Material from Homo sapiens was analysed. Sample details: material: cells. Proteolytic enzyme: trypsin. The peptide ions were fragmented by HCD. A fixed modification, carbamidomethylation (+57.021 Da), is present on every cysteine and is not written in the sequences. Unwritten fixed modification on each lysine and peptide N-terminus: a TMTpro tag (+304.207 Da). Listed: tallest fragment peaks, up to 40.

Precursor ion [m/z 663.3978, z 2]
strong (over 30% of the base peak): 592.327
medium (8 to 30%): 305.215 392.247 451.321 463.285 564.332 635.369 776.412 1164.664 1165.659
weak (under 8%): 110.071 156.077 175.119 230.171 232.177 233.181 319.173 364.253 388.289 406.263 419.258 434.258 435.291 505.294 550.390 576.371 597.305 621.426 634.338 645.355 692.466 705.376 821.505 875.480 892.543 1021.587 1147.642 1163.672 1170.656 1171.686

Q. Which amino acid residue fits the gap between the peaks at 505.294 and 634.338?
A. Taking the difference yields 129.044, in agreement with glutamate (E), residue mass 129.043.

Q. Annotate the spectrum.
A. {"451.321": "y1", "550.390": "y2", "621.426": "y3", "692.466": "y4", "821.505": "y5", "892.543": "y6", "434.258": "b1", "505.294": "b2", "634.338": "b3", "705.376": "b4", "776.412": "b5", "875.480": "b6", "406.263": "a1", "305.215": "cleaved tag"}

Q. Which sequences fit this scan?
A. EAEAAVK (confidence 0.99)

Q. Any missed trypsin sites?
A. It has none.

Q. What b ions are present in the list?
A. b1, b2, b3, b4, b5 and b6.

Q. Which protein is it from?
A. Synaptotagmin-like protein 1 (SYTL1, Q8IYJ3), residues 123 to 129.